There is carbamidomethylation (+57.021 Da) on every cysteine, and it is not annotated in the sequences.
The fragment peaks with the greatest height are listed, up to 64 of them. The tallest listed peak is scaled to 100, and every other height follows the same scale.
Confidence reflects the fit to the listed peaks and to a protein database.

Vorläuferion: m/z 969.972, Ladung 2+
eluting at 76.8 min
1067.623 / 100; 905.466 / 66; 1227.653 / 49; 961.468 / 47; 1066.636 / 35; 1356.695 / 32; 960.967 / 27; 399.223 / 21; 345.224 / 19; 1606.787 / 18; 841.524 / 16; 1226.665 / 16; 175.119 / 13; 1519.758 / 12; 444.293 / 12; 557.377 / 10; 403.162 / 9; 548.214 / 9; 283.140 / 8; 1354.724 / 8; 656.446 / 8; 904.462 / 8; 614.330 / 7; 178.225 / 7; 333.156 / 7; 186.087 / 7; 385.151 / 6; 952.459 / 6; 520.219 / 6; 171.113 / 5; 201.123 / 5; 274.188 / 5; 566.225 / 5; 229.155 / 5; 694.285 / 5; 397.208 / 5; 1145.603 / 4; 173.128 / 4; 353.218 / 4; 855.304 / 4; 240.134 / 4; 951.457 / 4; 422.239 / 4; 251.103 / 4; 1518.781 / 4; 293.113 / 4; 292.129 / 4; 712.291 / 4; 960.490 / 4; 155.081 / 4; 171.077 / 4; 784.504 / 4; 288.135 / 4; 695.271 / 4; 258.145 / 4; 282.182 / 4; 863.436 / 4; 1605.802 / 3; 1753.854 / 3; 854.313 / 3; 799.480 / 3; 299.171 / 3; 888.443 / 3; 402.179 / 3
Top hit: QGFSYQ[Deamidated]CPQ[Deamidated]GQVIVAVR (0.99)
Modified residues: deamidation on Q6 and deamidation on Q9
Theoretical neutral mass: 1937.9305 Da
Bond coverage: 14 of 16
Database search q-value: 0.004
Neutral mass: 1937.929 Da
Peak identities: 175.119 y1 +R, 274.188 y2 +V, 345.224 y3 +A, 444.293 y4 +V, 557.377 y5 +I, 656.446 y6 +V, 784.504 y7 +Q, 841.524 y8 +G, 1067.623 y10 +PQ[Deamidated], 1227.653 y11 +C, 614.330 y11^2, 1356.695 y12 +Q[Deamidated], 1519.758 y13 +Y, 1606.787 y14 +S, 1753.854 y15 +F, 186.087 b2 +QG, 333.156 b3 +F, 712.291 b6 +SYQ[Deamidated], 402.179 b4-18, 403.162 b4-17, 566.225 b5-17, 694.285 b6-18, 695.271 b6-17, 854.313 b7-18, 855.304 b7-17, 960.967 precursor-18^2, 961.468 precursor-17^2, 171.113 int. VA, 251.103 int. SY, 292.129 int. GFS, 293.113 int. YQ[Deamidated]

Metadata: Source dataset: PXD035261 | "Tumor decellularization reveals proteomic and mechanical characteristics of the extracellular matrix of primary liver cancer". The specimen is from Homo sapiens. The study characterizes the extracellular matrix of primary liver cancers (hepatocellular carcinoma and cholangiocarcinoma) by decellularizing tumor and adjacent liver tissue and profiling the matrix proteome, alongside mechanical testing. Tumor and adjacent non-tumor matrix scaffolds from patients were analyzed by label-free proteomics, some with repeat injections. The proteins had been digested by trypsin. Peptides were fragmented with HCD and the spectra were recorded on Orbitrap Fusion Lumos.